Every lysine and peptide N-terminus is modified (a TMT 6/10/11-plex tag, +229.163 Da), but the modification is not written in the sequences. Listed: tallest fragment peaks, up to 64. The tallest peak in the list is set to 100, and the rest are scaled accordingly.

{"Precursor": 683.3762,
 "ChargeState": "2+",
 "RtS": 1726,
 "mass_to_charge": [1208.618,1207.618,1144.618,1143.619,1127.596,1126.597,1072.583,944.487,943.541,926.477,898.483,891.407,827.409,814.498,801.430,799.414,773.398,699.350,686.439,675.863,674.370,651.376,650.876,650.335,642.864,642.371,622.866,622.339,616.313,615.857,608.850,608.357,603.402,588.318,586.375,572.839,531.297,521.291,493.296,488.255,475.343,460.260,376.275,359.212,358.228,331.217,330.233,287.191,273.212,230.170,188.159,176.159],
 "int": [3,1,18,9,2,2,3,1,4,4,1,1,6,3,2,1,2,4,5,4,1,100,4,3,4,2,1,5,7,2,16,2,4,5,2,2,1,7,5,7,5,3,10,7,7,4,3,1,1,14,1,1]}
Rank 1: EEQM(+15.99)QVK (prob. 99%)
Modified residues: oxidation on M4 | Monoisotopic mass: 1364.7375 Da | Intensity explained: 62% | From protein: Flotillin-1 (Flo1, O61491) | Protein's organism: Drosophila melanogaster | Measured neutral mass: 1364.738 Da
Identified fragments: [(230.170, "tag ion"), (331.217, "a1"), (359.212, "b1"), (376.275, "y1"), (460.260, "a2"), (475.343, "y2"), (488.255, "b2"), (586.375, "y3-NH3"), (588.318, "a3"), (603.402, "y3"), (616.313, "b3"), (651.376, "p-CH4SO^2+"), (674.370, "p-H2O^2+"), (686.439, "y4-CH4SO"), (699.350, "b4-CH4SO"), (814.498, "y5-CH4SO"), (827.409, "b5-CH4SO"), (891.407, "b5"), (926.477, "b6-CH4SO"), (943.541, "y6-CH4SO")]

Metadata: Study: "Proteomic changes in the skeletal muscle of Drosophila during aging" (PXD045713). Sample origin: Drosophila melanogaster. Sample conditions: run type: fraction series; strain: w1118; material: thorax (skeletal muscle), male; mixed conditions: age 1 week and 8 weeks; fraction: 4. Protein cleavage by trypsin. Run on Orbitrap Fusion, fragmented with HCD.